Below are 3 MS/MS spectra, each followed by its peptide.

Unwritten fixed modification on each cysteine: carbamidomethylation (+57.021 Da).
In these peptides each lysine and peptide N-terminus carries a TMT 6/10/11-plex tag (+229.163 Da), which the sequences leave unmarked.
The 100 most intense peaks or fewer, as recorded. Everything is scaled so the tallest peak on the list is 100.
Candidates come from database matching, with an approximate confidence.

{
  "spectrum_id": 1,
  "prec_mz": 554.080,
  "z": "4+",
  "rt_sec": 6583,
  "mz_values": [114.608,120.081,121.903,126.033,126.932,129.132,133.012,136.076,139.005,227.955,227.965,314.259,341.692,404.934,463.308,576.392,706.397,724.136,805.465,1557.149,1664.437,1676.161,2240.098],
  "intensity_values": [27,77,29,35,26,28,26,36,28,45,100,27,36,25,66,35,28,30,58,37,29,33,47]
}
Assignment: ISFEVFLPIYQAISK, very likely, 90%
Peak annotations:
120.08	immonium F
129.13	reporter
136.08	immonium Y
463.31	y2
576.39	y3
706.40	b4
805.47	b5

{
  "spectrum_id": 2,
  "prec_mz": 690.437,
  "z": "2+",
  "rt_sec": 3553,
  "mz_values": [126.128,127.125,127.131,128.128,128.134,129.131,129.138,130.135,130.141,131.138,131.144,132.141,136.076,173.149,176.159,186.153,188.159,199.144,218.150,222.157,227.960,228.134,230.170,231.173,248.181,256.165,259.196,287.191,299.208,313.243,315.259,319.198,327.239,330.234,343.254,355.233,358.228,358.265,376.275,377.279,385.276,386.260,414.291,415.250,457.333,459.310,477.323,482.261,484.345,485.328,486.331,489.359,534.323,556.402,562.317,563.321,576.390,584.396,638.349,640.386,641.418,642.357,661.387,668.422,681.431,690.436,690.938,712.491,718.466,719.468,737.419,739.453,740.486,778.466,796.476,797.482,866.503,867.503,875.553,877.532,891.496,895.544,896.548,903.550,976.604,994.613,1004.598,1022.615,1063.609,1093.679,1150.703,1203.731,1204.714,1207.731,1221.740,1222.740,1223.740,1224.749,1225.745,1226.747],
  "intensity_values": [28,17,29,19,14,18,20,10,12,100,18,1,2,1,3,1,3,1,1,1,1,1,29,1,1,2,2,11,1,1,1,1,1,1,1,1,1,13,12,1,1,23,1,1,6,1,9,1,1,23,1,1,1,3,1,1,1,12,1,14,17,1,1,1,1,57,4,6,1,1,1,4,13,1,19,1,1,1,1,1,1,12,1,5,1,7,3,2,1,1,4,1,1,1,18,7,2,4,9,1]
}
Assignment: GVVVGVYTK, near certain, 99%
Peak annotations:
126.13	reporter
127.13	reporter
127.13	reporter
128.13	reporter
128.13	reporter
129.13	reporter
129.14	reporter
130.14	reporter
130.14	reporter
131.14	reporter
131.14	reporter
132.14	reporter 13C
136.08	immonium Y
199.14	VV internal
230.17	cleaved tag
231.17	cleaved tag 13C
256.17	VVG internal
259.20	a1
287.19	b1
355.23	VVVG internal
358.27	a2
376.28	y1
377.28	y1 13C
386.26	b2
457.33	a3
459.31	y2-H2O
477.32	y2
485.33	b3
486.33	b3 13C
556.40	a4
584.40	b4
640.39	y3
641.42	b5
681.43	prec-H2O²⁺
690.44	prec²⁺
690.94	prec²⁺ 13C
712.49	a6
739.45	y4
740.49	b6
778.47	y5-H2O
796.48	y5
797.48	y5 13C
875.55	a7
877.53	y6-H2O
895.54	y6
896.55	y6 13C
903.55	b7
976.60	y7-H2O
994.61	y7
1004.60	b8
1093.68	y8

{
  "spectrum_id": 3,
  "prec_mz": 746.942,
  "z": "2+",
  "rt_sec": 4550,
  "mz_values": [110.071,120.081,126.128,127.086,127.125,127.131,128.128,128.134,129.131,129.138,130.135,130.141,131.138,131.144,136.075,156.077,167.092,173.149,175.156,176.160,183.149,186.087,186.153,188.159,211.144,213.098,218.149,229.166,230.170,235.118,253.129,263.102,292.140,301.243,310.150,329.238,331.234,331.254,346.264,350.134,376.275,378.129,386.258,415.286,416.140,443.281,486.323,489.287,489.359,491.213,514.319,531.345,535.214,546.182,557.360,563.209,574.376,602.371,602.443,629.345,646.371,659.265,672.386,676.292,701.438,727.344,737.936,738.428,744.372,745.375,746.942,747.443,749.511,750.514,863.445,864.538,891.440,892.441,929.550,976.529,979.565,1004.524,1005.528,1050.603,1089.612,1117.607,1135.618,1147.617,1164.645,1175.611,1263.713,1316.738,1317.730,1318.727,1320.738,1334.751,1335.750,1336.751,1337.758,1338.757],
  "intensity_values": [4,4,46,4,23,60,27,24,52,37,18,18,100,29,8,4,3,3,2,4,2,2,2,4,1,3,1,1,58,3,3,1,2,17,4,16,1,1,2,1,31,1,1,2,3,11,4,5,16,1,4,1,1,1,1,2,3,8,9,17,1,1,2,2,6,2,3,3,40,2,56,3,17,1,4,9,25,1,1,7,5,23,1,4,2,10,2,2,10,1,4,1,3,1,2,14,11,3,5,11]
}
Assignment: VNADDFLIK, near certain, 99%
Peak annotations:
120.08	immonium F
126.13	reporter
127.13	reporter
127.13	reporter
128.13	reporter
128.13	reporter
129.13	reporter
129.14	reporter
130.14	reporter
130.14	reporter
131.14	reporter
131.14	reporter
186.09	NA internal
230.17	cleaved tag
263.10	DF internal
301.24	a1
329.24	b1
376.28	y1
378.13	DDF internal
415.29	a2
416.14	NADD internal
443.28	b2
486.32	a3
489.36	y2
491.21	DDFL internal
514.32	b3
602.44	y3
629.35	b4
727.34	b5-NH3
737.94	prec-H2O²⁺
738.43	prec-NH3²⁺
744.37	b5
745.38	b5 13C
746.94	prec²⁺
747.44	prec²⁺ 13C
749.51	y4
750.51	y4 13C
863.45	a6
864.54	y5
891.44	b6
892.44	b6 13C
976.53	a7
979.57	y6
1004.52	b7
1005.53	b7 13C
1050.60	y7
1089.61	a8
1117.61	b8
1147.62	y8-NH3
1164.65	y8

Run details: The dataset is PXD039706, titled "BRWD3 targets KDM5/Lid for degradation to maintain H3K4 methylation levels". Derived from Drosophila melanogaster. Recorded for this sample: material: embryos; time: 18-24 h after egg laying; extract: anti-HA immunoprecipitation; mixed conditions: BRWD3-HA IP and Oregon-R control IP, 3 replicates each. Proteins were proteolysed with trypsin. Instrument: Orbitrap Fusion; fragmentation: HCD.